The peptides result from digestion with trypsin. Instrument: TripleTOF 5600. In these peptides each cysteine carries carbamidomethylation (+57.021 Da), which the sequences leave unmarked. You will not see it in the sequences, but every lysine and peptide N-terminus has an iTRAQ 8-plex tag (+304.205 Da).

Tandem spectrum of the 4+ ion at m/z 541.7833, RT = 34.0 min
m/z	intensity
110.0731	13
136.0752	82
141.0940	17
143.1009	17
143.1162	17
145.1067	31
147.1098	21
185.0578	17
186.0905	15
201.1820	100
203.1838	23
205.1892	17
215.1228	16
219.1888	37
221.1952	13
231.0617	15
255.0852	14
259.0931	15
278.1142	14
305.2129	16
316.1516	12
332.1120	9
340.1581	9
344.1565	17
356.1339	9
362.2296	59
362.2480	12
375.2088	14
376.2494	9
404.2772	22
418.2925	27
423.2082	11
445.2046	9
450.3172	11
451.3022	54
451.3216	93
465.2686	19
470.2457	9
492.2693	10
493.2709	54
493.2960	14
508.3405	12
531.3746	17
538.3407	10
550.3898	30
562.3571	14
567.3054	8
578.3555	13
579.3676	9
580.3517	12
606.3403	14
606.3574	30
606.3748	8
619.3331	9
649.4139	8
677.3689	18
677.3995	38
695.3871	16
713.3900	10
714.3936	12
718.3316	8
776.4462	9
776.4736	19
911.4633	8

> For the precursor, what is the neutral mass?
From (m/z − 1.00728) × 4 we get 2163.104 Da.

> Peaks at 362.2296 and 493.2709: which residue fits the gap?
With a residue mass of 131.0405, methionine (M) matches the gap of 131.0413.

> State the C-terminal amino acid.
Lysine, i.e. K.

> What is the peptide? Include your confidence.
1. GMLAVYNSLSEDEK	almost certain, 99%

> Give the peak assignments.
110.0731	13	?
136.0752	82	imm. Y
141.0940	17	?
143.1009	17	?
143.1162	17	?
145.1067	31	?
147.1098	21	?
185.0578	17	?
186.0905	15	?
201.1820	100	?
203.1838	23	?
205.1892	17	?
215.1228	16	?
219.1888	37	?
221.1952	13	?
231.0617	15	?
255.0852	14	?
259.0931	15	?
278.1142	14	?
305.2129	16	tag ion
316.1516	12	?
332.1120	9	?
340.1581	9	?
344.1565	17	?
356.1339	9	?
362.2296	59	b1
362.2480	12	?
375.2088	14	?
376.2494	9	?
404.2772	22	?
418.2925	27	?
423.2082	11	?
445.2046	9	?
450.3172	11	?
451.3022	54	?
451.3216	93	y1
465.2686	19	?
470.2457	9	?
492.2693	10	?
493.2709	54	b2
493.2960	14	?
508.3405	12	?
531.3746	17	?
538.3407	10	?
550.3898	30	?
562.3571	14	y2-H2O
567.3054	8	?
578.3555	13	a3
579.3676	9	?
580.3517	12	y2
606.3403	14	?
606.3574	30	b3
606.3748	8	?
619.3331	9	?
649.4139	8	?
677.3689	18	y3-H2O
677.3995	38	b4
695.3871	16	y3
713.3900	10	?
714.3936	12	?
718.3316	8	?
776.4462	9	?
776.4736	19	b5
911.4633	8	y5

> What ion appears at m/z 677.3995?
That peak, m/z 677.3995, is b4: the first 4 residues (GMLA), charge 1+.